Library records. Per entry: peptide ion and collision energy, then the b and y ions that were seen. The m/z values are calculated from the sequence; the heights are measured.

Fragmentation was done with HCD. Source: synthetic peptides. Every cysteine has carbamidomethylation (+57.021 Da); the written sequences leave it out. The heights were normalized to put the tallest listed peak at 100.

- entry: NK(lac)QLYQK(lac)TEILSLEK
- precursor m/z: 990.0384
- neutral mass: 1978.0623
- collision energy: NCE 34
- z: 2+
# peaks
> 147.113:21 y1
> 276.155:13 y2
> 315.166:100 b2
> 389.239:7 y3
> 443.225:57 b3
> 476.271:25 y4
> 556.309:12 b4
> 589.356:19 y5
> 702.440:12 y6
> 831.482:9 y7
> 847.431:6 b6
> 932.530:21 y8
> 1132.646:16 y9
> 1260.705:13 y10
> 1423.768:26 y11
> 1536.852:12 y12

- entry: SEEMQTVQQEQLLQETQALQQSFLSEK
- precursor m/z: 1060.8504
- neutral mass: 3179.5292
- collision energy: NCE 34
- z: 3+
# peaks
> 147.113:6 y1
> 217.082:8 b2
> 276.155:2 y2
> 346.124:10 b3
> 363.187:10 y3
> 476.271:5 y4
> 477.165:3 b4
> 605.224:2 b5
> 623.340:6 y5
> 706.271:4 b6
> 710.372:7 y6
> 805.340:2 b7
> 838.430:7 y7
> 933.398:1 b8
> 966.489:7 y8
> 1061.457:100 b9
> 1079.573:9 y9
> 1150.610:9 y10
> 1190.499:1 b10
> 1278.669:2 y11
> 1379.717:4 y12
> 1508.759:3 y13
> 1636.818:3 y14

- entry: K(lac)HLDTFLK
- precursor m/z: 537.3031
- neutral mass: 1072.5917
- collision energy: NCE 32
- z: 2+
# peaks
> 147.113:100 y1
> 260.197:35 y2
> 312.174:1 y5++
> 338.182:97 b2
> 407.265:5 y3
> 407.708:5 b6++
> 437.245:60 y7++
> 451.266:17 b3
> 508.313:19 y4
> 566.293:18 b4
> 623.340:28 y5
> 667.341:23 b5
> 736.424:58 y6
> 814.409:44 b6
> 873.483:24 y7
> 927.493:18 b7

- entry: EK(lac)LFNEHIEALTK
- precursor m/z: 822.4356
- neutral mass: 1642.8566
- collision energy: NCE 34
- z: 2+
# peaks
> 147.113:83 y1
> 248.160:71 y2
> 330.166:100 b2
> 361.245:20 y3
> 432.282:26 y4
> 443.250:32 b3
> 561.324:33 y5
> 601.314:17 y10++
> 674.408:19 y6
> 811.467:40 y7
> 940.510:23 y8
> 1054.553:62 y9
> 1083.547:17 b8
> 1201.621:78 y10
> 1212.589:17 b9
> 1314.705:73 y11

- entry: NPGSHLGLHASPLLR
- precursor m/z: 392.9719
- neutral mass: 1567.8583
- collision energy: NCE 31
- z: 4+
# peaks
> 175.119:50 y1
> 212.103:3 b2
> 249.674:47 y4++
> 288.203:77 y2
> 293.190:19 y5++
> 332.164:6 b7++
> 356.156:1 b4
> 397.238:13 y7++
> 401.287:35 y3
> 405.244:3 y11+++
> 434.254:12 y12+++
> 453.261:18 y13+++
> 453.780:3 y8++
> 482.290:27 y9++
> 485.612:20 y14+++
> 498.340:100 y4
> 538.832:11 y10++
> 585.372:45 y5
> 607.362:8 y11++
> 650.878:6 y12++
> 656.409:28 y6
> 663.321:1 b7
> 679.389:1 y13++
> 793.468:8 y7
> 963.573:5 y9
> 1076.657:5 y10

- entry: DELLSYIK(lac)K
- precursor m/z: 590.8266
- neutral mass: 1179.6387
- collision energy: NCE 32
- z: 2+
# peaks
> 147.113:15 y1
> 245.077:100 b2
> 312.192:1 y4++
> 347.229:38 y2
> 358.161:37 b3
> 412.250:1 y6++
> 460.313:20 y3
> 471.245:5 b4
> 623.376:12 y4
> 710.408:61 y5
> 721.340:2 b6
> 823.492:33 y6
> 936.576:17 y7

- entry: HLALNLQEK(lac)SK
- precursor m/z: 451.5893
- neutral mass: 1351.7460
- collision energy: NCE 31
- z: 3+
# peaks
> 147.113:29 y1
> 218.139:4 b4++
> 234.145:39 y2
> 251.150:45 b2
> 275.161:7 b5++
> 322.187:58 b3
> 331.703:7 b6++
> 346.185:3 y5++
> 395.732:1 b7++
> 402.727:1 y6++
> 434.261:50 y3
> 435.271:58 b4
> 460.253:1 b8++
> 549.314:100 b5
> 560.311:1 b9++
> 563.304:80 y4
> 603.828:1 b10++
> 662.398:21 b6
> 691.362:33 y5
> 804.446:5 y6
> 918.489:1 y7
> 919.500:2 b8

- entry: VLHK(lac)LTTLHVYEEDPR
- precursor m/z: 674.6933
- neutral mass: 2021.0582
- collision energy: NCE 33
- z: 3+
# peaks
> 175.119:19 y1
> 213.160:3 b2
> 272.172:100 y2
> 350.219:8 b3
> 550.335:3 b4
> 558.332:12 b9++
> 607.866:3 b10++
> 645.284:3 y5
> 663.419:4 b5
> 808.347:8 y6
> 875.954:2 b14++
> 907.416:4 y7
> 978.598:4 b8
> 1044.474:3 y8

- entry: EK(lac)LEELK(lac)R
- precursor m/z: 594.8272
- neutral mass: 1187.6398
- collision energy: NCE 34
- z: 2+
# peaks
> 175.119:21 y1
> 330.166:17 b2
> 375.235:12 y2
> 443.250:5 b3
> 488.319:23 y3
> 530.306:2 y7++
> 617.362:39 y4
> 701.335:1 b5
> 746.404:80 y5
> 859.488:100 y6
> 1059.604:2 y7

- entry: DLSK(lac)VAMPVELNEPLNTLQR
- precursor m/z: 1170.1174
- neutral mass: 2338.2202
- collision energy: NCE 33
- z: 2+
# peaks
> 175.119:17 y1
> 229.118:9 b2
> 303.178:3 y2
> 316.150:2 b3
> 416.262:5 y3
> 516.266:9 b4
> 517.309:4 y4
> 615.335:8 b5
> 631.352:4 y5
> 686.372:11 b6
> 817.412:3 b7
> 841.489:36 y7
> 962.490:5 b17++
> 970.532:6 y8
> 1084.575:13 y9
> 1197.659:14 y10
> 1326.701:12 y11
> 1522.822:100 y13
> 1653.863:16 y14
> 1724.900:18 y15
> 1823.968:5 y16

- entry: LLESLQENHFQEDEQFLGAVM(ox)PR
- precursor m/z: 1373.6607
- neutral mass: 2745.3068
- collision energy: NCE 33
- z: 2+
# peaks
> 175.119:79 y1
> 227.175:70 b2
> 272.172:100 y2
> 443.250:65 b4
> 646.334:60 y6
> 759.418:73 y7
> 1064.537:92 b9
> 1163.588:41 y10
> 1211.605:54 b10
> 1339.664:38 b11
> 1535.716:45 y13
> 1682.784:52 y14

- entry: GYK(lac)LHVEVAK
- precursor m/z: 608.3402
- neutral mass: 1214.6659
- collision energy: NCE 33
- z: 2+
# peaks
> 147.113:62 y1
> 218.150:51 y2
> 221.092:16 b2
> 317.218:19 y3
> 341.698:5 y6++
> 385.713:2 b6++
> 398.240:3 y7++
> 421.208:100 b3
> 446.261:37 y4
> 450.235:9 b7++
> 498.298:50 y8++
> 499.769:3 b8++
> 534.292:8 b4
> 535.287:3 b9++
> 545.329:39 y5
> 579.830:16 y9++
> 671.351:31 b5
> 682.388:99 y6
> 770.420:32 b6
> 795.472:84 y7
> 899.462:53 b7
> 995.588:45 y8
> 998.531:36 b8
> 1069.568:21 b9

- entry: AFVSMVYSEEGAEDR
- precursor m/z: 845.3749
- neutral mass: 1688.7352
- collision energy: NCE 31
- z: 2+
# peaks
> 175.119:22 y1
> 219.113:73 b2
> 290.146:15 y2
> 318.181:27 b3
> 405.213:10 b4
> 490.226:9 y4
> 536.254:12 b5
> 547.247:21 y5
> 635.322:4 b6
> 676.290:12 y6
> 798.385:1 b7
> 805.332:11 y7
> 885.417:1 b8
> 892.364:48 y8
> 1055.428:100 y9
> 1154.496:50 y10
> 1285.536:20 y11
> 1372.568:35 y12
> 1471.637:7 y13
> 1618.705:1 y14

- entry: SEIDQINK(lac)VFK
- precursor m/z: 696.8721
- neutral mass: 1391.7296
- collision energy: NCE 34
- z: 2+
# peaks
> 147.113:28 y1
> 217.082:100 b2
> 294.181:27 y2
> 330.166:8 b3
> 393.250:14 y3
> 445.193:7 b4
> 573.251:4 b5
> 593.366:12 y4
> 707.409:47 y5
> 820.493:37 y6
> 948.551:28 y7
> 1063.578:78 y8
> 1176.662:20 y9